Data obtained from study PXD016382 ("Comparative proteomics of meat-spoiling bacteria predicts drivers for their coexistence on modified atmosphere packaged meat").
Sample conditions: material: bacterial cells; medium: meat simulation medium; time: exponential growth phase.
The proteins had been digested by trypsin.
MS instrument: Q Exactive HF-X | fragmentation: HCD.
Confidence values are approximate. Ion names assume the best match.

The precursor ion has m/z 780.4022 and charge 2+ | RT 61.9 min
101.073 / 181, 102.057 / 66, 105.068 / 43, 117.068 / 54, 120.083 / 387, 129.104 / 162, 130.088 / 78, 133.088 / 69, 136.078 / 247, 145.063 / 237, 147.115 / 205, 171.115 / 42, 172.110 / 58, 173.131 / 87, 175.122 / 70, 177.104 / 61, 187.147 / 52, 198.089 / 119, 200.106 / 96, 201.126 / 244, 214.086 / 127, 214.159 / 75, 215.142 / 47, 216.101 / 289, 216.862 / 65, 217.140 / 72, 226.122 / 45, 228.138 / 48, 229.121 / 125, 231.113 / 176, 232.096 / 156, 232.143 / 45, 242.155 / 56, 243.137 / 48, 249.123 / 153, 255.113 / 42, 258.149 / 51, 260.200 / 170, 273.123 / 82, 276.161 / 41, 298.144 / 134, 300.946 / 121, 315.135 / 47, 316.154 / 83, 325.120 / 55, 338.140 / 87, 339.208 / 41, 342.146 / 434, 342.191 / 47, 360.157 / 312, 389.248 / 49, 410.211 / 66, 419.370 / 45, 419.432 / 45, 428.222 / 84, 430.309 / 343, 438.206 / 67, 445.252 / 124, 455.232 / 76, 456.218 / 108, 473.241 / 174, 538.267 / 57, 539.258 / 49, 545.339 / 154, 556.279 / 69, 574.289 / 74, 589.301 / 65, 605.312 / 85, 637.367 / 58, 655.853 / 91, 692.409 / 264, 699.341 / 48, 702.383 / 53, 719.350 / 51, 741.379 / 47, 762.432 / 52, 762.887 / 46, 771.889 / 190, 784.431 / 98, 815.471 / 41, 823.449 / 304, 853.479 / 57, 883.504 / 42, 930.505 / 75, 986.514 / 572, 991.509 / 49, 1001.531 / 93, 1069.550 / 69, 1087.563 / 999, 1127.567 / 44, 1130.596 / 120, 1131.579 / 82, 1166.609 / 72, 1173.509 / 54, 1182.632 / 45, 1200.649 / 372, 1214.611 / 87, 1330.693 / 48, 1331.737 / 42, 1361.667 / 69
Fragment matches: 147.115 y1 +K; 260.200 y2 +L; 430.309 y4 +GL; 545.339 y5 +D; 692.409 y6 +F; 823.449 y7 +M; 986.514 y8 +Y; 1087.563 y9 +T; 1200.649 y10 +L; 145.063 b2 +SG; 232.096 b3 +S; 360.157 b4 +Q; 473.241 b5 +L; 574.289 b6 +T; 129.104 y1-H2O; 130.088 y1-NH3; 1069.550 y9-H2O; 1182.632 y10-H2O; 655.853 y11-H2O^2; 214.086 b3-H2O; 342.146 b4-H2O; 455.232 b5-H2O; 456.218 b5-NH3; 556.279 b6-H2O; 719.350 b7-H2O; 117.068 a2; 771.889 precursor-NH3^2; 171.115 internal GL; 187.147 internal LT-CO; 198.089 internal SQ-H2O; 214.159 internal QL-CO; 215.142 internal LT; 216.101 internal SQ; 242.155 internal QL; 255.113 internal GSQ-H2O; 273.123 internal GSQ; 101.073 imm(Q); 120.083 imm(F); 136.078 imm(Y)
Peptide: SGSQLTYMFDGLLK
Posterior probability: 99%
Also possible: n/a
Molecular formula: C70H110N16O22S | Calculated mass: 1558.7701 Da | Error: +12.6 ppm | Matched intensity: 63% | Bond coverage: 11 of 13 | Measured neutral mass: 1558.790 Da | Termini: one end was not made by the enzyme